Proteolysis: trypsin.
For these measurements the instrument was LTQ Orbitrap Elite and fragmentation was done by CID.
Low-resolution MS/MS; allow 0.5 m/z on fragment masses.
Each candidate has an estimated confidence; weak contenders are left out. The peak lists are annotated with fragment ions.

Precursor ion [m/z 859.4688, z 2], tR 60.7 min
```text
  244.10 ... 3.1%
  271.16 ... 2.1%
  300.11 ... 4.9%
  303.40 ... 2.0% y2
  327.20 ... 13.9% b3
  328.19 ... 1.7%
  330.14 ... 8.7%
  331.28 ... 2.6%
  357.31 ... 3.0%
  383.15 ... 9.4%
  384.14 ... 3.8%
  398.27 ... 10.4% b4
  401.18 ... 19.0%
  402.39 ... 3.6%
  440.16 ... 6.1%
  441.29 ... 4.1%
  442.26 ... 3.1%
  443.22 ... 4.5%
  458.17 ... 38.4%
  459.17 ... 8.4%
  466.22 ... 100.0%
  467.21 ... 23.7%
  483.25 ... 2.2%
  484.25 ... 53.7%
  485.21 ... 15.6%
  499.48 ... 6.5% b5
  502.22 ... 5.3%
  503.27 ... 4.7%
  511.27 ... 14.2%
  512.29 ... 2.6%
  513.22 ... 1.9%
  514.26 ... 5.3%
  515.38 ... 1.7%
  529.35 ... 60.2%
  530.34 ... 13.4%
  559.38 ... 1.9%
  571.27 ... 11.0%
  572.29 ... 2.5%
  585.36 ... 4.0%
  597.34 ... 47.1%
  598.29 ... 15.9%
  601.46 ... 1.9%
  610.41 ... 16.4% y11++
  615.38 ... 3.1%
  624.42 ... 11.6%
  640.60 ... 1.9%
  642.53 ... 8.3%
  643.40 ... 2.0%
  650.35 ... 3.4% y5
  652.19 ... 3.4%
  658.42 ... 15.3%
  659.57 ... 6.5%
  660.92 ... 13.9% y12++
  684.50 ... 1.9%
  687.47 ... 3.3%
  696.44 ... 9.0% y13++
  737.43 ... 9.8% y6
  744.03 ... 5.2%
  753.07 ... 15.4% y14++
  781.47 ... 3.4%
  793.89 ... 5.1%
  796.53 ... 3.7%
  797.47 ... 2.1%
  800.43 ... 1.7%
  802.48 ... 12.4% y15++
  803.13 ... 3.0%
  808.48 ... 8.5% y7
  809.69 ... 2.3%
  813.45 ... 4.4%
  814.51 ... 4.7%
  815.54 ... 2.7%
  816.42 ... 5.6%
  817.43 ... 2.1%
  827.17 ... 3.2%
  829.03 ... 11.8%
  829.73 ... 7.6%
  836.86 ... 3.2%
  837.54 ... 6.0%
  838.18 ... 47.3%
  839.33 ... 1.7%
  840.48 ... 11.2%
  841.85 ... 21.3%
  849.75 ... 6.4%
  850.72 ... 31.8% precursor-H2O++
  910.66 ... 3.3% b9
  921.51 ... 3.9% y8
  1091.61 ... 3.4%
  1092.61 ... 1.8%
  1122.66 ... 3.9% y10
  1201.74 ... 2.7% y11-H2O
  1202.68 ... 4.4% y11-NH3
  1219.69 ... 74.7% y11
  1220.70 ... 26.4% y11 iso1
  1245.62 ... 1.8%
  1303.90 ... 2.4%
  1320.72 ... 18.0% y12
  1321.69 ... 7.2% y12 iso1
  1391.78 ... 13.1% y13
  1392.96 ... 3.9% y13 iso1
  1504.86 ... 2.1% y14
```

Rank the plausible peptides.
[Carbamyl]-AVLATPSNLASFAERK
Confidence: strong

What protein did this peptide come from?
Large ribosomal subunit protein bL9 (rplI, A0A1E7YY28), residues 36 to 51.

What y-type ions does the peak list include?
y2, y5, y6, y7, y8, y10, y11, y12, y13, y14 and y15.

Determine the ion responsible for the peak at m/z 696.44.
m/z: 696.44 | Ion: y13++ | Description: the last 13 residues (ATPSNLASFAERK), charge 2+

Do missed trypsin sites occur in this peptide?
1, located after R15.